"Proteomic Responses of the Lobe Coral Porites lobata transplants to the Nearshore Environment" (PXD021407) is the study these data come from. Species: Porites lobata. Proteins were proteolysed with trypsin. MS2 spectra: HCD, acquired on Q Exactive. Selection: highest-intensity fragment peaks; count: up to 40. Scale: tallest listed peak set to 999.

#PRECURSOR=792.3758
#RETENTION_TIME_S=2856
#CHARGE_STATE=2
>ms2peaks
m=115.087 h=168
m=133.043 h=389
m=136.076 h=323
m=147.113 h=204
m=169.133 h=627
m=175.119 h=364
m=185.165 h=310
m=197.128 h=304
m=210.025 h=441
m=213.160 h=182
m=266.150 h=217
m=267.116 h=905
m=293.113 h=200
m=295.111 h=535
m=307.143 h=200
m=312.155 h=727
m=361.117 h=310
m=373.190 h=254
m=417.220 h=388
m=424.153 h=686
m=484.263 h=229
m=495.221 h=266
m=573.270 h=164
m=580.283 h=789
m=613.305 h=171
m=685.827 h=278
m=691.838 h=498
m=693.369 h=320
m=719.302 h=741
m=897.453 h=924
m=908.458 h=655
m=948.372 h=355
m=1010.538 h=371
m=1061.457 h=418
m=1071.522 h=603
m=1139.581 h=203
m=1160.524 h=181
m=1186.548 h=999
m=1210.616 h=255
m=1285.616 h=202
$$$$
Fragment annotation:
- y1 +R, 175.119
- y3 +NQ, 417.220
- y4 +Y, 580.283
- y5 +I, 693.369
- y7 +NT, 908.458
- y8 +Y, 1071.522
- y9 +D, 1186.548
- y10 +V, 1285.616
- y11++ +P, 691.838
- b6-H2O, 495.221
- int(PVD), 312.155
- Imm-Y, 136.076
Likeliest peptide: GGSPVDYNTIYNQR
Posterior probability: 99%
Modifications: none
Elemental formula: C68H102N20O24
Monoisotopic mass: 1582.7376 Da
Precursor error: -0.3 ppm
Explained intensity: 38%
Cleavages seen: 9 of 13
Protein: VWFA domain-containing protein (PLOB_00005118, A0ABN8QHI9)
Residues: 327-340
Observed mass: 1582.737 Da
Residues the ladder does not order: G1-S3, N8-T9, N12-Q13